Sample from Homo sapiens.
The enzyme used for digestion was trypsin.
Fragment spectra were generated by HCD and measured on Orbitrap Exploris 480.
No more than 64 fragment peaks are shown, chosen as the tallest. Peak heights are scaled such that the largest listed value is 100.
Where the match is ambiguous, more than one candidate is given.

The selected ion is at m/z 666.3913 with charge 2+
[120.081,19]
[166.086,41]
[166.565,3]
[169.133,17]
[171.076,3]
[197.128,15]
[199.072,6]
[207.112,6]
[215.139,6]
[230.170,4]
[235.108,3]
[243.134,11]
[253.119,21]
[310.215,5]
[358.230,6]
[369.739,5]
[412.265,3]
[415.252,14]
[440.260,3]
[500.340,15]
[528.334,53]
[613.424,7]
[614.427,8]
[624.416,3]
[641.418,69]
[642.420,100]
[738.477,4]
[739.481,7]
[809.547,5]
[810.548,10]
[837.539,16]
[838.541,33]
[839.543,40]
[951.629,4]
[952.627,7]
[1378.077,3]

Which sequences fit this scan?
1) (+229.16)-QGLLPVLESF - very strong, 99%

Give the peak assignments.
120.081 → imm(F)
166.086 → y1
169.133 → internal-PV-CO
197.128 → internal-PV
215.139 → internal-LE-CO
230.170 → whole tag
235.108 → y2-H2O
243.134 → internal-LE
253.119 → y2
310.215 → internal-LPV
358.230 → b1
415.252 → b2
500.340 → a3
528.334 → b3
613.424 → a4
641.418 → b4
738.477 → b5
809.547 → a6
837.539 → b6

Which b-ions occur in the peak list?
b1, b2, b3, b4, b5 and b6.

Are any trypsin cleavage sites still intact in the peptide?
It has none.

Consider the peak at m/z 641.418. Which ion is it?
The ion at m/z 641.418 is b4, corresponding to the first 4 residues (QGLL), charge 1+.